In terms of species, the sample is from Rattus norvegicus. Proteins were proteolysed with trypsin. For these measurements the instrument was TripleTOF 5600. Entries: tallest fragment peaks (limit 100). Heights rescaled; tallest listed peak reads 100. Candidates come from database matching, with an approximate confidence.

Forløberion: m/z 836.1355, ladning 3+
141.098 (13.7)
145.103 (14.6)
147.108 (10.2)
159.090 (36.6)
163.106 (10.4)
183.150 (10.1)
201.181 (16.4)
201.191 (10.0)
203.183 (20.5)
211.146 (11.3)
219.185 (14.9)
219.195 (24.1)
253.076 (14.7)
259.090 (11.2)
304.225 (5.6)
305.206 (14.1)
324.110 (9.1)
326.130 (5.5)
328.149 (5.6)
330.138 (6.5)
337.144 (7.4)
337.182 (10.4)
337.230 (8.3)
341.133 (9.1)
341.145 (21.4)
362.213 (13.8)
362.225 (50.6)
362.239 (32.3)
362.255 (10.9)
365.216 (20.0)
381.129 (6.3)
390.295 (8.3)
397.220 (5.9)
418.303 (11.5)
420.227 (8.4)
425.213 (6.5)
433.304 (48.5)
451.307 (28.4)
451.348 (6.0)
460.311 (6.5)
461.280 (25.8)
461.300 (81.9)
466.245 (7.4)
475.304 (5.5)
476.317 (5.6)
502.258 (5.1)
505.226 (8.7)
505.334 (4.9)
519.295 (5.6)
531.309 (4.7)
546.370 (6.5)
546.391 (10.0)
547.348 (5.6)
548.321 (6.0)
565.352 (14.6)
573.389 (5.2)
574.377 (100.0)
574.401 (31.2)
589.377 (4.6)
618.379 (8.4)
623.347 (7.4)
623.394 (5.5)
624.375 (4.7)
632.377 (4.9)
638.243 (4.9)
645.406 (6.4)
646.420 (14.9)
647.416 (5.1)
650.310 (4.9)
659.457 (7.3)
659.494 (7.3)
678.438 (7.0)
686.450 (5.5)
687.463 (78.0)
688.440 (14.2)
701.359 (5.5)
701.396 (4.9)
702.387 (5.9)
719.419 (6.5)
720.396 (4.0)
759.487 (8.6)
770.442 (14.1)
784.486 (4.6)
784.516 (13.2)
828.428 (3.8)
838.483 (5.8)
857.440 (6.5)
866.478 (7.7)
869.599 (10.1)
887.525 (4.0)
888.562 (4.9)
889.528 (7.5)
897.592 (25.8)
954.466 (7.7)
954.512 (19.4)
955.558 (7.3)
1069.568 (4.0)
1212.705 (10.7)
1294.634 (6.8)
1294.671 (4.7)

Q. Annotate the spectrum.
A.
159.090 → immonium W
341.145 → internal PQD
362.239 → b1+
397.220 → internal PIW
420.227 → y5-H2O++
433.304 → a2+
451.307 → y1+
461.300 → b2+
546.391 → a3+
548.321 → y2-H2O+
574.377 → b3+
687.463 → b4+
770.442 → y4+
784.516 → b5+
869.599 → a6+
897.592 → b6+
954.512 → y6+
1212.705 → b8+
1294.671 → y9+

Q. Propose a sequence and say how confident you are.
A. (+304.21)-GVILPIWEPQDPSFGDK(+304.21), probability 99%

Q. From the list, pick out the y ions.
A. y1, y4, y6 and y9.

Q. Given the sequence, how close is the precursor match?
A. The m/z calculates to 836.1316, so the error is +4.7 ppm.